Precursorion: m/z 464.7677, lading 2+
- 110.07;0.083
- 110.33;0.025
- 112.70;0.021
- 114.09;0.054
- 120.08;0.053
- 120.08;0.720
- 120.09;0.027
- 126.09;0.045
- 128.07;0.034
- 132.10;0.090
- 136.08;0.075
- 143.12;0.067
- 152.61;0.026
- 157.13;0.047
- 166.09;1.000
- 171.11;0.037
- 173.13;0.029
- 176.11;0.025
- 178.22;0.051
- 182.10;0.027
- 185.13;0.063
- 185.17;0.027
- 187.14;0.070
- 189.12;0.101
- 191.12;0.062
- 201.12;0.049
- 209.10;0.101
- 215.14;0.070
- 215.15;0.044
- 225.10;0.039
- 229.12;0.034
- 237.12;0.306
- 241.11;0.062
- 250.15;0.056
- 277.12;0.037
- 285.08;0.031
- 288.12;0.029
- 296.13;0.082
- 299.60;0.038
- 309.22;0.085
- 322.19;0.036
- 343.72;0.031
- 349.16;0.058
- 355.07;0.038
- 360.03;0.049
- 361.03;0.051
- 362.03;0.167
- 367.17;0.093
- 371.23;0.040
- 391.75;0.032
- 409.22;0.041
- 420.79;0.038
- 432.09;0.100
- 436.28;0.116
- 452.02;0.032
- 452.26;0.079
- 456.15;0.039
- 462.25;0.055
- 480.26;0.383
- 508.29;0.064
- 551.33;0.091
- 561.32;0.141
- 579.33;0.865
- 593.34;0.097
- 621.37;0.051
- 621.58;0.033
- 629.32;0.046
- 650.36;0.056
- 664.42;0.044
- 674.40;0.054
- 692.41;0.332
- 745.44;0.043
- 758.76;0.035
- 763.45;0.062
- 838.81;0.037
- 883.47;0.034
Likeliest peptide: AHSALVLAF [near certain, 99%]
Mass error: +3.3 ppm; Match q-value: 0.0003; Protein match: Harmonin-binding protein USHBP1 (USHBP1, Q8N6Y0); Location: 639-647; Measured neutral mass: 927.521 Da; Order not fixed by the main ion series: A1-H2
Assignments: y1 (166.09); y2 (237.12); b2 (209.10); b3 (296.13); b4 (367.17); b5 (480.26); b6 (579.33); b7 (692.41); b8 (763.45); b4-H2O (349.16); b5-H2O (462.25); b6-H2O (561.32); b7-H2O (674.40); b8-H2O (745.44); a5 (452.26); a6 (551.33); a7 (664.42); internal-AL-CO (157.13); internal-AL (185.13); internal-HS (225.10); internal-SALV (371.23); internal-HSAL (409.22); H immonium (110.07); F immonium (120.08)

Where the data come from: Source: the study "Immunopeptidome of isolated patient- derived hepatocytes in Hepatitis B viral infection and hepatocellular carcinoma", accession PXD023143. This sample is of Homo sapiens origin. Sample details: extract: HLA-I bound peptides (immunoprecipitation). The analysis was done without digesting the sample with a protease. The mass spectrometer used was Orbitrap Fusion Lumos, with HCD as the fragmentation method.